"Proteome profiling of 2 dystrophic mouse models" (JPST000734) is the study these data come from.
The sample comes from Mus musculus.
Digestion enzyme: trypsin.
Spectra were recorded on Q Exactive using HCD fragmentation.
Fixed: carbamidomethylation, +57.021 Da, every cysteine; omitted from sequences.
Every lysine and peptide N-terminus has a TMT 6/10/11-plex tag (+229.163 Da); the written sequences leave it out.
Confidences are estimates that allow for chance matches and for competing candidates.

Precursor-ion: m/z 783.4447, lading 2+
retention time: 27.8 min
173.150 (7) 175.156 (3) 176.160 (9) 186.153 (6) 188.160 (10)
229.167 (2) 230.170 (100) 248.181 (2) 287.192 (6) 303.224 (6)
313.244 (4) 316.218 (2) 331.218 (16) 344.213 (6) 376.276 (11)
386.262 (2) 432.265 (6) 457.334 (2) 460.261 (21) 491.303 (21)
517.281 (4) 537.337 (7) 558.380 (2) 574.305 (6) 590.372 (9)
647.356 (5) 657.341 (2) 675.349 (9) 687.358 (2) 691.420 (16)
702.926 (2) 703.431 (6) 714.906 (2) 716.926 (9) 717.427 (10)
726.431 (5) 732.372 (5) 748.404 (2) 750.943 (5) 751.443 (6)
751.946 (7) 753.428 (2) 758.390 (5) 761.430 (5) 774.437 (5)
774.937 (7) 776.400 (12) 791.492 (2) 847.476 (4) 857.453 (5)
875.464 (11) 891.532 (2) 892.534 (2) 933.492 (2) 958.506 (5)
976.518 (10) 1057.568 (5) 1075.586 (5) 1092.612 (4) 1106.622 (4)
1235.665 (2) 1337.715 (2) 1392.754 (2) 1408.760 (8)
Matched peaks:
mz,ion
230.17,cleaved tag
303.22,a1
331.22,b1
432.27,a2
457.33,int VK
460.26,b2
491.30,y2
517.28,b3
558.38,int TVK
574.31,b4
590.37,y3
647.36,a5
657.34,b5-18
675.35,b5
691.42,y4
716.93,b10^2
717.43,b10^2 isotope
748.40,a6
758.39,b6-18
774.44,parent-18^2
774.94,parent-17^2
776.40,b6
847.48,a7
857.45,b7-18
875.46,b7
891.53,y6
892.53,y6 isotope
958.51,b8-18
976.52,b8
1057.57,b9-18
1075.59,b9
1106.62,y9
1235.67,y10
Ranked matches:
#1 TEGGTTVTVKD (prob. 99%)
PTMs: only the fixed ones
Formula: C61[13C]8H118N14[15N]2O24
Precursor mass error: +2.2 ppm
Explained intensity: 70%
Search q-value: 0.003
Protein match: Myosin-1 (Myh1, Q5SX40)
Residues: 64-74
Residues whose order the peaks leave open: none